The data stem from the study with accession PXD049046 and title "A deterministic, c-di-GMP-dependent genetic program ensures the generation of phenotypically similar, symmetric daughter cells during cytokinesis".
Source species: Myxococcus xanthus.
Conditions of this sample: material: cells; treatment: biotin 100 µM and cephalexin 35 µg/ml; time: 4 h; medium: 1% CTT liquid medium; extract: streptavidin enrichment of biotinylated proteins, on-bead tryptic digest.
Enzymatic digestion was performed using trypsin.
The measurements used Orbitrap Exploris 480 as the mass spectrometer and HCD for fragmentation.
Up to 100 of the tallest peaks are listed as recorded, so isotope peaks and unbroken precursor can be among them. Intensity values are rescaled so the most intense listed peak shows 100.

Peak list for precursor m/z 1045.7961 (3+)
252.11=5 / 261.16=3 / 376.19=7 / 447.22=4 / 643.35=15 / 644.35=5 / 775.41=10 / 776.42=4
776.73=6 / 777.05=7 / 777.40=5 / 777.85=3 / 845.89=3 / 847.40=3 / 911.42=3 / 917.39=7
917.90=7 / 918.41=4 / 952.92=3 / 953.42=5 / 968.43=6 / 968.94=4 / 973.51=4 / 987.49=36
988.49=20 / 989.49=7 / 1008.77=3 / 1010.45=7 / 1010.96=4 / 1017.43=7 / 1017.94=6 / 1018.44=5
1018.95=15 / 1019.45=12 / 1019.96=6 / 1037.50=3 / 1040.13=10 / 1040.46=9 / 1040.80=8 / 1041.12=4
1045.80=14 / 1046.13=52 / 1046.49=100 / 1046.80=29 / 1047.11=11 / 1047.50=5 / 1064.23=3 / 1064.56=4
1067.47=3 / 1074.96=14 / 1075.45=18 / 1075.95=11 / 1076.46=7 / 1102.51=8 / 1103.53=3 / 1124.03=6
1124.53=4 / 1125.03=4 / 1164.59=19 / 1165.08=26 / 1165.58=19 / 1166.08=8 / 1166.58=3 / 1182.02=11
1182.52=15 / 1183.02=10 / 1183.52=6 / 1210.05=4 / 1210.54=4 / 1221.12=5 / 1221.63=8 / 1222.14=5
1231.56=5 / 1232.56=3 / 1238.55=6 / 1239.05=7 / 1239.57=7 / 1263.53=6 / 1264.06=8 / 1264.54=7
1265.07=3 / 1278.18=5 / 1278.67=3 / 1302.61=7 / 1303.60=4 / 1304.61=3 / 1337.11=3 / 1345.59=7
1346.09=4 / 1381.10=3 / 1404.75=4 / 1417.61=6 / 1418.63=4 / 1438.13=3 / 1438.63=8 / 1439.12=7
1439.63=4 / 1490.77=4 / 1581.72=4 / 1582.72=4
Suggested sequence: IFDAYYPDRYYNHDAEDPDGMVALER
ID confidence: 0.99
Alternatives: none
Theoretical neutral mass: 3134.3716 Da
Error: -1.6 ppm
Bonds covered: 11 of 25
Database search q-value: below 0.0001
Neutral mass: 3134.366 Da
Fragment assignments:
775.41 y7
987.49 y9
1102.51 y10
1231.56 y11
1302.61 y12
1417.61 y13
777.85 y14 2+
1182.02 y20 2+
1438.13 y24 2+
261.16 b2
376.19 b3
447.22 b4
1581.72 b12
917.39 b14 2+
952.92 b15 2+
1017.43 b16 2+
1074.96 b17 2+
1067.47 y18-NH3 2+
1040.13 p-NH3 3+
1045.80 p 3+
776.42 y7 iso1
917.90 b14 2+ iso1
918.41 b14 2+ iso2
953.42 b15 2+ iso1
988.49 y9 iso1
989.49 y9 iso2
1017.94 b16 2+ iso1
1018.44 b16 2+ iso2
1040.46 p-NH3 3+ iso1
1040.80 p-NH3 3+ iso2
1041.12 p-NH3 3+ iso3
1046.13 p 3+ iso1
1182.52 y20 2+ iso1
1183.02 y20 2+ iso2
1183.52 y20 2+ iso3
1232.56 y11 iso1
1303.60 y12 iso1
1304.61 y12 iso2
1438.63 y24 2+ iso1
1439.12 y24 2+ iso2
1439.63 y24 2+ iso3
1582.72 b12 iso1